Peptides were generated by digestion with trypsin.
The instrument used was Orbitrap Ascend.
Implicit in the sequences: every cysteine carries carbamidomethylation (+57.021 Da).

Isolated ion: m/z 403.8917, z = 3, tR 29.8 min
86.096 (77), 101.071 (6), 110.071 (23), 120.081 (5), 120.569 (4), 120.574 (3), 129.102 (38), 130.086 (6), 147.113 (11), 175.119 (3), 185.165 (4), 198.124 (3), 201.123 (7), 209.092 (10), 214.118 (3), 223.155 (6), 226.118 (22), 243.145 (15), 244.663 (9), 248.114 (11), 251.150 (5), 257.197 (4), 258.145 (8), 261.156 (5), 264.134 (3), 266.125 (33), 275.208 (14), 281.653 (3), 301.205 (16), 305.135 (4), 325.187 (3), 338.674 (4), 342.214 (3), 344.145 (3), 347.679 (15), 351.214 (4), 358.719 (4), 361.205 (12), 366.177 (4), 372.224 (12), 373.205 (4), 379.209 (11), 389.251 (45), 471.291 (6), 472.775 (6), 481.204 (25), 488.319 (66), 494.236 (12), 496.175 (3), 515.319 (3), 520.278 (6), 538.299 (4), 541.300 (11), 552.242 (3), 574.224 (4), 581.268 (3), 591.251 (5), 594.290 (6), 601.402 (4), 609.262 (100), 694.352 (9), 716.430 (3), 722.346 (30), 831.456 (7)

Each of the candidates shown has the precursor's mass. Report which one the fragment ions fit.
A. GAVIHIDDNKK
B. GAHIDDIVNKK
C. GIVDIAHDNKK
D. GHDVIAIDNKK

Choice B (GAHIDDIVNKK). Looking at matched b and y ions, we get 4 for A, 18 for B, 4 for C and 3 for D.

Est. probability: 0.99
Peak assignments: immonium L/I = 86.096; a2 = 101.071; immonium H = 110.071; y1-H2O = 129.102; y1-NH3 = 130.086; y1 = 147.113; internal VN = 214.118; internal HI-CO = 223.155; internal NK = 243.145; y4++ = 244.663; b3-H2O = 248.114; internal HI = 251.150; y2-H2O = 257.197; b3 = 266.125; y2 = 275.208; y5++ = 301.205; b6++ = 305.135; internal VNK = 342.214; internal IDD = 344.145; a4 = 351.214; y6++ = 358.719; y9+++ = 361.205; internal HID = 366.177; y3-NH3 = 372.224; b4 = 379.209; y3 = 389.251; y4-NH3 = 471.291; y8++ = 472.775; internal HIDD = 481.204; y4 = 488.319; b5 = 494.236; y9++ = 541.300; a6 = 581.268; b6-H2O = 591.251; y5 = 601.402; b6 = 609.262; a7 = 694.352; y6 = 716.430; b7 = 722.346; y7 = 831.456